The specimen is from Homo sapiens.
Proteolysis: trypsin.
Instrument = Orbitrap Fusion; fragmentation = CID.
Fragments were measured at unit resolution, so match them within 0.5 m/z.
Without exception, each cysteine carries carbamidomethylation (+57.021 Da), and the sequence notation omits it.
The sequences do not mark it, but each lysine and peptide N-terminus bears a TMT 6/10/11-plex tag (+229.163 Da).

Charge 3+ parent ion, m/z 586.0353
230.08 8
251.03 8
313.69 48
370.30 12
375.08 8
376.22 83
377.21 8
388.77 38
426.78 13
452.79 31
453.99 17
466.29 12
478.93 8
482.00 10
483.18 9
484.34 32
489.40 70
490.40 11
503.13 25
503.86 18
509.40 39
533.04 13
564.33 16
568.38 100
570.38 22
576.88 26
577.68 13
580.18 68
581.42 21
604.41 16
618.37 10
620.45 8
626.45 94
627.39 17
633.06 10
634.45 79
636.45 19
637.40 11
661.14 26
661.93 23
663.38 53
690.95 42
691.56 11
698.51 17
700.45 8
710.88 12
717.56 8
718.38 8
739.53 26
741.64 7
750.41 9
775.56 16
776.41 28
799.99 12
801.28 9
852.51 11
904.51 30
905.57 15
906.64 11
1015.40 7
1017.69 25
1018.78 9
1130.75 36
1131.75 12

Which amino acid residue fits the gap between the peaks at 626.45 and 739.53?
It works out to 113.08, which fits leucine or isoleucine (L/I) (residue mass 113.08).

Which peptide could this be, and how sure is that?
YGNVIQLLHLK (99%)

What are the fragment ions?
y(3) 2+ (313.69), y(4) 2+ (370.30), y(1) (376.22), y(1) iso1 (377.21), b(5) 2+ (388.77), y(5) 2+ (426.78), b(6) 2+ (452.79), y(2) (489.40), y(2) iso1 (490.40), b(7) 2+ (509.40), b(3) (564.33), parent-H2O 3+ (580.18), y(3) (626.45), y(3) iso1 (627.39), b(9) 2+ (634.45), b(4) (663.38), b(10) 2+ (690.95), y(4) (739.53), b(5) (776.41), y(5) (852.51), b(6) (904.51), b(6) iso1 (905.57), b(7) (1017.69), b(7) iso1 (1018.78), b(8) (1130.75), b(8) iso1 (1131.75)

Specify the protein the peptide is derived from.
Inositol 1,4,5-trisphosphate-gated calcium channel ITPR1 (ITPR1, Q14643), residues 117 to 127.